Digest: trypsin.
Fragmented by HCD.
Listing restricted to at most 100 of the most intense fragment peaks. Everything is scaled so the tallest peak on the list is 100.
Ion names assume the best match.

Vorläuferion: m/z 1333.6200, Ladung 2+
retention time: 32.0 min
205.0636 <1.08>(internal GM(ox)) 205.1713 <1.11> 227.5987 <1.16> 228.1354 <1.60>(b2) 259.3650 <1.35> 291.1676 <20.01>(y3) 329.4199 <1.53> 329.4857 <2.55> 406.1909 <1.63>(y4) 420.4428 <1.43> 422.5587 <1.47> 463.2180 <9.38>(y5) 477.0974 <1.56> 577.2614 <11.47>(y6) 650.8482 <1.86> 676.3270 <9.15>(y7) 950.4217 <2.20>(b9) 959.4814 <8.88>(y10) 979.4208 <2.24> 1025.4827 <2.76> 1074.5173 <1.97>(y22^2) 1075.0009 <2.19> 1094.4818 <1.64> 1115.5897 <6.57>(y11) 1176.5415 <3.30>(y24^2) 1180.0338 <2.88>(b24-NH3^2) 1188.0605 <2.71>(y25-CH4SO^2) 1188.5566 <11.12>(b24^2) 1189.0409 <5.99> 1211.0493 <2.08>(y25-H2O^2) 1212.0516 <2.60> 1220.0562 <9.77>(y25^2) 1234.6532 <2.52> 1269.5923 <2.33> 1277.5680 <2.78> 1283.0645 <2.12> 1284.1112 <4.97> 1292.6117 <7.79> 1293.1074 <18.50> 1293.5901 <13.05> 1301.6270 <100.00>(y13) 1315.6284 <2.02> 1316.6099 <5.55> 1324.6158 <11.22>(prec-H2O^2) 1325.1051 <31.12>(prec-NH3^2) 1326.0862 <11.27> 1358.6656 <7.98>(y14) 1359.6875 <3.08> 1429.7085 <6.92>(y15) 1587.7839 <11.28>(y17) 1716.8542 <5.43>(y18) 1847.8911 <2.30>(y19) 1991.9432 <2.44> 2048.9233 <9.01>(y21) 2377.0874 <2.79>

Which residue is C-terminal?
K (lysine).

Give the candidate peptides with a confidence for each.
* LNSGM(ox)VSNMEGTAGGERPSVVNGDSGK - 0.95

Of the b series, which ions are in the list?
b2, b9 and b24.

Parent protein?
tRNA-splicing endonuclease subunit Sen2 (TSEN2, Q8NCE0), residues 153 to 179.